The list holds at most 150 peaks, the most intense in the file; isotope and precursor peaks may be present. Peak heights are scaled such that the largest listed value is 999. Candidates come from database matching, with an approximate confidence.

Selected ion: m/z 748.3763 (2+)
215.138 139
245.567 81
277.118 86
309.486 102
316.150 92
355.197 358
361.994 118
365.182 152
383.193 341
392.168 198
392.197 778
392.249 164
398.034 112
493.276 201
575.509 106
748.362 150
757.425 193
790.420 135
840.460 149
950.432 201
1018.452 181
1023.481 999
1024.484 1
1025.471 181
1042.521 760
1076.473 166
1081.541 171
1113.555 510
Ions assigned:
493.276	y4
840.460	y7 +FSL
1042.521	y9 +SD
1113.555	y10 +A
383.193	b4
365.182	b4-H2O
355.197	a4
Peptide candidates:
* [-17.0265]-QASLASDFSLAQFK (90%)
Modified residues: cyclisation to pyroglutamate on the N-terminus | Molecular formula: C68H102N16O22 | Cleavages seen: 4 of 13 | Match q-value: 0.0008 | Stretches of unproven order: Q1-L4, S6-D7, F8-L10, A11-K14

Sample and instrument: Sample source (organism): Schistosoma mansoni. The sample: material: esophageal fragment of adult worm; time: adult, 45 days after mouse infection. For digestion, trypsin was used. The experiment used Q Exactive HF as its mass spectrometer.